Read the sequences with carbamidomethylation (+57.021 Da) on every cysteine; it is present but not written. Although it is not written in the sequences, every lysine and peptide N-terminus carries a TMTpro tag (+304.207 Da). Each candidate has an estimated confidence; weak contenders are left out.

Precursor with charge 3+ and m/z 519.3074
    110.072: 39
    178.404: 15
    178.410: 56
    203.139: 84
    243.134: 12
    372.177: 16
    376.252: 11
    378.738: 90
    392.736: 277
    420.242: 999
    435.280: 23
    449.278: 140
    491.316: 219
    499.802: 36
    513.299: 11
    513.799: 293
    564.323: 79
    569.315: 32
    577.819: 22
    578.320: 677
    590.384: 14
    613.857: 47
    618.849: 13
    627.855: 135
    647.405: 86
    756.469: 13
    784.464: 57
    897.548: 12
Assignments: 110.072 immonium H, 203.139 y2, 243.134 internal-LE, 372.177 internal-LEE, 376.252 b1, 392.736 b5^2, 449.278 b6^2, 513.299 parent-H2O^3, 513.799 b7^2, 569.315 b8-H2O^2, 578.320 b8^2, 590.384 b3, 618.849 b9-H2O^2, 627.855 b9^2, 647.405 b4, 756.469 a5, 784.464 b5, 897.548 b6
Possible identities:
1. ALTGHLEEVVLA | firm
Mods: only the fixed ones
Formula: C64[13C]7H119N15[15N]2O21
Calculated monoisotopic mass: 1554.8942 Da
Precursor mass error: +4.0 ppm
Explained intensity: 55%
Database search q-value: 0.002
Protein: Annexin A1 (ANXA1, P04083)
Species: Homo sapiens
Specificity: one end was not made by the enzyme
Stretches of unproven order: L2-T3, L11-A12

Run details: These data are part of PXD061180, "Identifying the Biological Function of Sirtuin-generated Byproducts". Sampled organism(s): Homo sapiens. Conditions of this sample: strain: HCT116; material: cell lysate; extract: soluble fraction after 48-58 °C heat gradient; multiplexed treatments: water control, O-acetyl-ADP-ribose, ADP-ribose, nicotinamide, NAD, AMP (1 mM each). Proteins were digested with trypsin. Tandem mass spectra were obtained on Orbitrap Fusion Lumos by means of HCD fragmentation.